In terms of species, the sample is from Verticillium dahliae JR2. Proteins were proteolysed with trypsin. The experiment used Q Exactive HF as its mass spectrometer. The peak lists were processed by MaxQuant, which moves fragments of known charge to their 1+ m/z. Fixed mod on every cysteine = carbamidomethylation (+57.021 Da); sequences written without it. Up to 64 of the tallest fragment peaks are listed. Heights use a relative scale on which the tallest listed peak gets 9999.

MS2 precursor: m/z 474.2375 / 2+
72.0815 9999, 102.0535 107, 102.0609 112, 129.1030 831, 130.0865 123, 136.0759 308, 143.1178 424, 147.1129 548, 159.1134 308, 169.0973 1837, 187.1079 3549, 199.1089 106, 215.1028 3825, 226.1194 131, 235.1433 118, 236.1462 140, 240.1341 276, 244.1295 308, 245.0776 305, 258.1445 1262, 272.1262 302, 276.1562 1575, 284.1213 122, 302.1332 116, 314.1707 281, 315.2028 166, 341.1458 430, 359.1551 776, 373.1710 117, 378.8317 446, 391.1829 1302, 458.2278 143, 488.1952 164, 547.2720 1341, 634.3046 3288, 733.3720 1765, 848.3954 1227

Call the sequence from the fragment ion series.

A neutral mass of 946.460 Da follows from the precursor at m/z 474.2375 with charge 2+.

y ladder from the C-terminus, baseline water + proton = 19.018:
y1 147.1129: +128.0951 = K
y2 276.1562: +129.0433 = E
y3 391.1829: +115.0267 = D
y 547.2720: +156.0891 = maybe R, or G + V; order not shown
y 634.3046: +87.0326 = S
y 733.3720: +99.0674 = V
y 848.3954: +115.0234 = D
MH+ - last y ion: 99.07 = V

b ladder, read from the N-terminal end, beginning with a proton (1.007):
b2 215.1028: +214.0955 = maybe D + V; order not shown
b3 314.1707: +99.0679 = V
b5 458.2278: +144.0571 = maybe G + S; order not shown

The complement of y 547.2720 lies 57.02 from b 458.2278: G
The complement of y 391.1829 lies 99.06 from b 458.2278: V

The matched peptide reads VDVSGVDEK and has a calculated mass of 946.461 Da.

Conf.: firm
Fragment annotation:
72.0815,V immonium
215.1028,b2
187.1079,a2
634.3046,y6
733.3720,y7
276.1562,y2
547.2720,y5
391.1829,y3
258.1445,y2-H2O
848.3954,y8
129.1030,y1-H2O
359.1551,internal-DVSG
147.1129,y1
244.1295,internal-VSG
245.0776,internal-DE
272.1262,internal-GVD
314.1707,b3
458.2278,b5
226.1194,internal-VSG-H2O
130.0865,y1-NH3
373.1710,y3-H2O
302.1332,internal-DVS
102.0535,E immonium